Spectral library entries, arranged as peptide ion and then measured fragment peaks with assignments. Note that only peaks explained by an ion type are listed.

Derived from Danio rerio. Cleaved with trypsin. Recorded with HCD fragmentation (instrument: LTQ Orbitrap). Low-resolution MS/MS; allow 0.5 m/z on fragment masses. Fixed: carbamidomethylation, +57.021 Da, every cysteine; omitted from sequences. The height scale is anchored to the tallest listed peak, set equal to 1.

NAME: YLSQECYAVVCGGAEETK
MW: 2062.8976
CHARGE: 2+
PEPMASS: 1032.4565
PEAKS
248.12 / 0.266 y2,
249.26 / 0.504 a2,
277.05 / 0.312 b2,
492.18 / 0.155 b4,
506.16 / 0.360 y4,
603.35 / 0.206 b5-H2O,
691.34 / 0.355 y7,
834.33 / 0.262 y8-NH3,
851.32 / 1.000 y8,
852.26 / 0.247 y8+i,
950.37 / 0.936 y9,
951.31 / 0.310 y9+i,
1015.37 / 0.401 b8,
1049.47 / 0.700 y10,
1120.47 / 0.749 y11,
1121.48 / 0.429 y11+i,
1283.61 / 0.660 y12,
1284.81 / 0.190 y12+i,
1426.52 / 0.164 y13-NH3,
1443.64 / 0.506 y13,
1787.68 / 0.283 y16
$$$$
Probability correct: 99%

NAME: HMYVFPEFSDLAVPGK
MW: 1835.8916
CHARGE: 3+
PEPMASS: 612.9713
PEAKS
120.22 / 0.158 imm(F),
136.15 / 0.076 imm(Y),
147.15 / 0.085 y1,
204.15 / 0.144 y2,
269.10 / 0.134 b2,
284.18 / 0.082 y3-NH3,
301.19 / 1.000 y3,
400.36 / 0.136 y4,
432.19 / 0.162 b3,
471.28 / 0.078 y5,
531.23 / 0.228 b4,
580.12 / 0.092 y11²⁺,
678.23 / 0.469 b5,
699.43 / 0.071 y7,
786.43 / 0.153 y8,
787.55 / 0.082 y8+i,
876.49 / 0.028 a7,
904.41 / 0.239 b7,
933.44 / 0.064 y9,
1051.48 / 0.023 b8,
1159.60 / 0.029 y11,
1253.65 / 0.080 b10
$$$$
Probability correct: 99%